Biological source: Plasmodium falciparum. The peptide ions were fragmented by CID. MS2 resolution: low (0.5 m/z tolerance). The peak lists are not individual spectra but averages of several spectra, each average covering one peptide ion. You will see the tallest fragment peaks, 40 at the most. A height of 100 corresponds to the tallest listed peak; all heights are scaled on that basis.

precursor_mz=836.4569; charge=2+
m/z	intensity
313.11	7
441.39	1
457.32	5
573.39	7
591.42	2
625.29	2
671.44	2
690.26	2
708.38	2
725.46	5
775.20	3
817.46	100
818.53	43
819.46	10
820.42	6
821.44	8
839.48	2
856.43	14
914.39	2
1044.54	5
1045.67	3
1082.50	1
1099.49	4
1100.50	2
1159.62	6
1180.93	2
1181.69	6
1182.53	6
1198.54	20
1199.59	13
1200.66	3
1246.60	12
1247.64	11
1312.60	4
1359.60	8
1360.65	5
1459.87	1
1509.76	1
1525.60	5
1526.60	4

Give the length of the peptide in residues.
Residue count: 15.

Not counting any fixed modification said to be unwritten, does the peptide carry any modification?
None.

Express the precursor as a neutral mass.
1670.899 Da, where the mass equals 2 times (m/z − 1.00728).

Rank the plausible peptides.
NVVLSDNLPFVNNVK
Confidence: 99%
Alternative assignments: none

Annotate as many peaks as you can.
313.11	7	b3
441.39	1	n/a
457.32	5	n/a
573.39	7	y5
591.42	2	n/a
625.29	2	n/a
671.44	2	n/a
690.26	2	n/a
708.38	2	n/a
725.46	5	n/a
775.20	3	n/a
817.46	100	y7
818.53	43	y7 iso1
819.46	10	n/a
820.42	6	n/a
821.44	8	n/a
839.48	2	n/a
856.43	14	n/a
914.39	2	n/a
1044.54	5	y9
1045.67	3	y9 iso1
1082.50	1	b10-NH3
1099.49	4	b10
1100.50	2	b10 iso1
1159.62	6	y10
1180.93	2	n/a
1181.69	6	b11-NH3
1182.53	6	b11-NH3 iso1
1198.54	20	b11
1199.59	13	b11 iso1
1200.66	3	n/a
1246.60	12	y11
1247.64	11	y11 iso1
1312.60	4	b12
1359.60	8	y12
1360.65	5	y12 iso1
1459.87	1	n/a
1509.76	1	n/a
1525.60	5	b14
1526.60	4	b14 iso1

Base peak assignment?
That peak, m/z 817.46, is y7: the last 7 residues (PFVNNVK), charge 1+.